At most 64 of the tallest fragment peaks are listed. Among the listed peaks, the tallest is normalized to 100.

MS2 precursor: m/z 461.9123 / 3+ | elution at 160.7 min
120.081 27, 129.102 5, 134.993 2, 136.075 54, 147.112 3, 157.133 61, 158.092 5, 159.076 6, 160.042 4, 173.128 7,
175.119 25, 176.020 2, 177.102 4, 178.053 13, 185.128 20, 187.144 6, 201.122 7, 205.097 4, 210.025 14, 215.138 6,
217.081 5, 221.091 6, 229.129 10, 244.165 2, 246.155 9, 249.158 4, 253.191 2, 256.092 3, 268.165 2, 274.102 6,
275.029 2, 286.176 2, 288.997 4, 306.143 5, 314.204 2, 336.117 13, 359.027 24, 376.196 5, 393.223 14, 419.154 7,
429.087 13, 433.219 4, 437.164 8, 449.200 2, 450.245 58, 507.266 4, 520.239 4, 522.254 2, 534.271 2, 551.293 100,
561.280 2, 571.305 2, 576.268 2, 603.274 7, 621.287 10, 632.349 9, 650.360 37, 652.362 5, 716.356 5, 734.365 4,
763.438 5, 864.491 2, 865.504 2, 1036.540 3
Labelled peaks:
* 120.081 = imm F
* 136.075 = imm Y
* 157.133 = a2
* 158.092 = y1-NH3
* 159.076 = int. TG
* 173.128 = int. VT-CO
* 175.119 = y1
* 177.102 = int. GF-CO
* 185.128 = b2
* 187.144 = int. TL-CO
* 201.122 = int. VT
* 205.097 = int. GF
* 215.138 = int. TL
* 217.081 = int. DT
* 221.091 = int. YG
* 229.129 = y2-NH3
* 246.155 = y2
* 256.092 = int. GDT-H2O
* 274.102 = int. GDT
* 306.143 = int. TGF
* 314.204 = int. TLV
* 336.117 = int. YGD
* 376.196 = y3-NH3
* 393.223 = y3
* 433.219 = y4-NH3
* 437.164 = int. YGDT
* 449.200 = int. LYGD
* 450.245 = y4
* 520.239 = b5
* 534.271 = y5-NH3
* 551.293 = y5
* 603.274 = b6-H2O
* 621.287 = b6
* 632.349 = y6-H2O
* 650.360 = y6
* 716.356 = b7-H2O
* 734.365 = b7
* 763.438 = y7
* 864.491 = y8
* 1036.540 = y10
Suggested sequence: ALYGDTLVTGFAR, almost certain
Calculated mass: 1382.7194 Da | Explained intensity: 82% | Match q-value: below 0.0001 | Protein match: Methylcrotonoyl-CoA carboxylase beta chain, mitochondrial (Mccc2, Q3ULD5) | Location: 349-361 | Species: Mus musculus | Precursor neutral mass: 1382.715 Da | Order not shown by the fragments: A1-L2, G4-D5

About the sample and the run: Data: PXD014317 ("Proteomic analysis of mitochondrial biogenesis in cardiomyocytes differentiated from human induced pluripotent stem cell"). The study covers Homo sapiens and Mus musculus. Recorded for this sample: material: heart; time: adult (90 days); extract: mitochondria-enriched protein extract. Protease for the digest: trypsin. Analysis was carried out on Q Exactive.